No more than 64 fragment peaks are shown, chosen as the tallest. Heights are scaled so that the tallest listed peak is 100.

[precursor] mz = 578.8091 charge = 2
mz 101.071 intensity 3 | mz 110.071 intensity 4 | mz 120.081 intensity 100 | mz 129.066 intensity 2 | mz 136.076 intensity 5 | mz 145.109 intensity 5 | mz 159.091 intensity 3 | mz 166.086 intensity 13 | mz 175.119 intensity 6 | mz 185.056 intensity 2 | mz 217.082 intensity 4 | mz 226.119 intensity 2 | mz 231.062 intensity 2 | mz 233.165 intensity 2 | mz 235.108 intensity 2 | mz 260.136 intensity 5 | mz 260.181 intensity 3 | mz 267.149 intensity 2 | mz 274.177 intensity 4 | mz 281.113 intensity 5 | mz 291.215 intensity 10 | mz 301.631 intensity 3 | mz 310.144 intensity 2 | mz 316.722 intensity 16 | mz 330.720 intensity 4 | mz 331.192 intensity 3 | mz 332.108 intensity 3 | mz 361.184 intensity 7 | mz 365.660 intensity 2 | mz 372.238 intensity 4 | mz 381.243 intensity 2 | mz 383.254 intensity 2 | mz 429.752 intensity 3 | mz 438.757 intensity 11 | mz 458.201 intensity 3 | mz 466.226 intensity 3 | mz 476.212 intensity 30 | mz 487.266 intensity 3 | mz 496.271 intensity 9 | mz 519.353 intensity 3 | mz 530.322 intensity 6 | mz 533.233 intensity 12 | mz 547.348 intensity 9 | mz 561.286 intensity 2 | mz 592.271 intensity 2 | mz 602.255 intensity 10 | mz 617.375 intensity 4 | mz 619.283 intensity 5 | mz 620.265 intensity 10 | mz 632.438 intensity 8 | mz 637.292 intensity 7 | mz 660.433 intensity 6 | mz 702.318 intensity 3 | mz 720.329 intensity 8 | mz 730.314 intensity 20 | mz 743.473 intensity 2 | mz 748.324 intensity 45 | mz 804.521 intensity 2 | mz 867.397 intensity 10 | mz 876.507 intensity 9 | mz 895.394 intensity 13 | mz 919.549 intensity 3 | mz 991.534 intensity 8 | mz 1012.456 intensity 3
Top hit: [iTRAQ4plex]-RVFITDDF
P(correct): 95%
PTMs: an iTRAQ 4-plex tag on the N-terminus; Intensity explained: 42%; Backbone bonds with an ion: 5 of 7; From protein: Endoplasmin (Hsp90b1, P08113)
Fragment assignments: 166.086 -> y1 +F, 281.113 -> y2 +D, 547.348 -> b3 +[iTRAQ4plex]-RVF, 660.433 -> b4 +I, 330.720 -> b4²⁺, 381.243 -> b5²⁺ +T, 876.507 -> b6 +D, 438.757 -> b6²⁺, 991.534 -> b7 +D, 496.271 -> b7²⁺, 383.254 -> b2-NH3, 530.322 -> b3-NH3, 743.473 -> b5-H2O, 372.238 -> b5-H2O²⁺, 429.752 -> b6-H2O²⁺, 487.266 -> b7-H2O²⁺, 519.353 -> a3, 632.438 -> a4, 332.108 -> TDD internal, 120.081 -> imm(F), 145.109 -> intact tag

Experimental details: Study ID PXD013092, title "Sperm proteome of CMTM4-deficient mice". Source organism: Mus musculus. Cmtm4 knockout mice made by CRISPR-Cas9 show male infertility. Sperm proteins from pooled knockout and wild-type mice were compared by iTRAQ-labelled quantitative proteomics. Experimental condition: material: sperm; itraq mix: Cmtm4 knockout and wild type. The peptides result from digestion with trypsin. The measurements were made on Q Exactive.